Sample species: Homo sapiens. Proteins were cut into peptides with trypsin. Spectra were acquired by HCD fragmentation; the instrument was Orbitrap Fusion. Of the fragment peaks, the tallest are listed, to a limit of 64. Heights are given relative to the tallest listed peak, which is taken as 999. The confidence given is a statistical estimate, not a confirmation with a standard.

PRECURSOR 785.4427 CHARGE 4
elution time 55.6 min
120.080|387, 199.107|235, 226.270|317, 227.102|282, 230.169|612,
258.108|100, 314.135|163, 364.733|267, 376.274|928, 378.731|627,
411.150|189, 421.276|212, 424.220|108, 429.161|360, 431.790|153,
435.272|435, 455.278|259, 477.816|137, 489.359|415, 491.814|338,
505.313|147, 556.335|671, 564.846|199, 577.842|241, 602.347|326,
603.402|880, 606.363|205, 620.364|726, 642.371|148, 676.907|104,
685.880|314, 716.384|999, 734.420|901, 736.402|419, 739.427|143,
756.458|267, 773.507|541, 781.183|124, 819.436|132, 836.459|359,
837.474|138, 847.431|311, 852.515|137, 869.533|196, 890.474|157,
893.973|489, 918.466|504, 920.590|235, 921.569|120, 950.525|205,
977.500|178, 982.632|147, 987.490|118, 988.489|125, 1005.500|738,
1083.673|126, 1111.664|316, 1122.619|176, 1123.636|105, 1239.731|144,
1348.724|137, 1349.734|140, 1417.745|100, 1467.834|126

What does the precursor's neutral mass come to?
3137.742 Da, which is the difference m/z − 1.00728 multiplied by 4.

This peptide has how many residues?
20 residues.

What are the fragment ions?
376.27 = y1, 734.42 = b10++, 620.36 = b8++, 556.34 = b7++, 378.73 = b4++, 230.17 = tag ion, 893.97 = y11++, 435.27 = b5++, 736.40 = y8++, 836.46 = y10++, 491.81 = b6++, 1111.66 = b7, 685.88 = y7++, 756.46 = b4, 577.84 = y5++, 950.53 = y12++, 869.53 = b5, 431.79 = y3++, 642.37 = y6++, 505.31 = y2, 1239.73 = b8, 739.43 = b4-NH3, 852.52 = b5-NH3, 1467.83 = b10, 1083.67 = a7, 781.18 = precursor-NH3++++, 676.91 = b9++, 258.11 = int QE

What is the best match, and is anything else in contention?
[TMT6plex]-RIQEIIEQLDVTTSEYEK[TMT6plex]EK[TMT6plex]
How sure: confident

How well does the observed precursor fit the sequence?
The calculated m/z comes out at 785.4430, for an error of -0.4 ppm.

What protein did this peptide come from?
60 kDa heat shock protein, mitochondrial (HSPD1, P10809), residues 370 to 389.

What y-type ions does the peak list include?
y1, y2, y3, y5, y6, y7, y8, y10, y11 and y12.

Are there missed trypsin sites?
Yes, 2: after R1 and K18.